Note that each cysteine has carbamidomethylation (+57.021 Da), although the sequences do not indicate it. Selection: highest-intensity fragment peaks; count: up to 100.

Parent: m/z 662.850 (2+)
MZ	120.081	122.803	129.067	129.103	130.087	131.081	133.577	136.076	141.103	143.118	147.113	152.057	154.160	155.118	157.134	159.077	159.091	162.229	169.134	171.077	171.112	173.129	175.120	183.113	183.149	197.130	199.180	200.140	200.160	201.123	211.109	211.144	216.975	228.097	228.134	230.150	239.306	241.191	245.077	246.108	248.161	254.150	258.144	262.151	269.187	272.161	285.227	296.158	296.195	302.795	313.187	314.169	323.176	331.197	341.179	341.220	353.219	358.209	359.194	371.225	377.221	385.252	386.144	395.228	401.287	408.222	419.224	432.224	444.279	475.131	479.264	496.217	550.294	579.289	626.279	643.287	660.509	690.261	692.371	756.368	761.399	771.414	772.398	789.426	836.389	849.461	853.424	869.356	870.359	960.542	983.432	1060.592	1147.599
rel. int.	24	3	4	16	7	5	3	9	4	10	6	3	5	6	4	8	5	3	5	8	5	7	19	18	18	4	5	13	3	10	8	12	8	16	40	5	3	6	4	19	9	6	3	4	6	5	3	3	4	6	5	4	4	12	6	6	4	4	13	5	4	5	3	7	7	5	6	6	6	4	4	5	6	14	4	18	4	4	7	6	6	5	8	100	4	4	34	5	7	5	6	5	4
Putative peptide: ISTGLPIFSM[Oxidation]SR
Confidence: 99%
Modified residues: oxidation on M10
Molecular formula: C58H97N15O18S
Explained intensity: 44%
Backbone bonds with an ion: 8 of 11
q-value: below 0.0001
Protein's organism: Proteus mirabilis
Order not shown by the fragments: I1-S2, T3-G4, S9-M10
Matched peaks:
120.081  imm F
173.129  a2
175.120  y1
183.113  b2-H2O
201.123  b2
228.097  int. STG-H2O
246.108  int. STG
254.150  int. TGL-H2O
262.151  y2
272.161  int. TGL
331.197  a4
341.179  b4-H2O
359.194  b4
496.217  y4
579.289  y5-CH4SO
643.287  y5
692.371  y6-CH4SO
756.368  y6
789.426  y7-CH4SO
836.389  y7-NH3
853.424  y7

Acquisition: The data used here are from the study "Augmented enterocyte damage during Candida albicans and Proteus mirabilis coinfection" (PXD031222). The study covers Candida albicans and Proteus mirabilis HI4320. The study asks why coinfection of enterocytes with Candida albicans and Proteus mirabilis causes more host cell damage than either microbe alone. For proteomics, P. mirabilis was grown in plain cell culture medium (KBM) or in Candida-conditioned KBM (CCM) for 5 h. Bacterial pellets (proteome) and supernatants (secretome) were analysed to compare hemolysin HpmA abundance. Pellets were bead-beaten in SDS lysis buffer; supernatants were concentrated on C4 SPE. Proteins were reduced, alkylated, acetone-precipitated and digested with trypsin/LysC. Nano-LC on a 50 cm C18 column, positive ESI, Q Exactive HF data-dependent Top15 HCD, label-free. The sample was digested using trypsin. Run on Q Exactive HF.